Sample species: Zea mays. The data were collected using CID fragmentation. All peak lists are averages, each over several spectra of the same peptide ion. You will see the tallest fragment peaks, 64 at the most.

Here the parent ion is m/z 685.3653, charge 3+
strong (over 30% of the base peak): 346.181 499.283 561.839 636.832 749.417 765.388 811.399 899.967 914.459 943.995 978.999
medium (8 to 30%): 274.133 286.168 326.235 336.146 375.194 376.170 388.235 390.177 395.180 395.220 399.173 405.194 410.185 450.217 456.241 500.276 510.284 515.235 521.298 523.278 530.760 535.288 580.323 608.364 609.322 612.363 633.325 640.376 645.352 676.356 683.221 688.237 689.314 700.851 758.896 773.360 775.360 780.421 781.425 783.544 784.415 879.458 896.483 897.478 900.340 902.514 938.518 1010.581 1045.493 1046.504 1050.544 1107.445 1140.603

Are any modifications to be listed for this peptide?
None to report.

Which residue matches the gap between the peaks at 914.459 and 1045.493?
The match is methionine (M): gap 131.034, residue mass 131.040.

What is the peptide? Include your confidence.
PASTALLEMMIFHLPSPAK
Assignment confidence: almost certain
Other possibilities: -

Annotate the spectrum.
* 499.283 = y5
* 612.363 = y6
* 749.417 = y7
* 896.483 = y8
* 1140.603 = y10
* 700.851 = y12++
* 899.967 = y16++
* 978.999 = y18++
* 914.459 = b9
* 1045.493 = b10
* 879.458 = y8-NH3
* 523.278 = b6-H2O
* 765.388 = b8-H2O
* 286.168 = internal-TAL
* 376.170 = internal-MMI
* 395.220 = internal-LPSP
* 897.478 = y8 13C
* 1046.504 = b10 13C

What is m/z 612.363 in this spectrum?
m/z 612.363 is labelled y6, which refers to the last 6 residues (LPSPAK), charge 1+.

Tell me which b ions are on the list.
b9 and b10.

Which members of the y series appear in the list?
y5, y6, y7, y8, y10, y12, y16 and y18.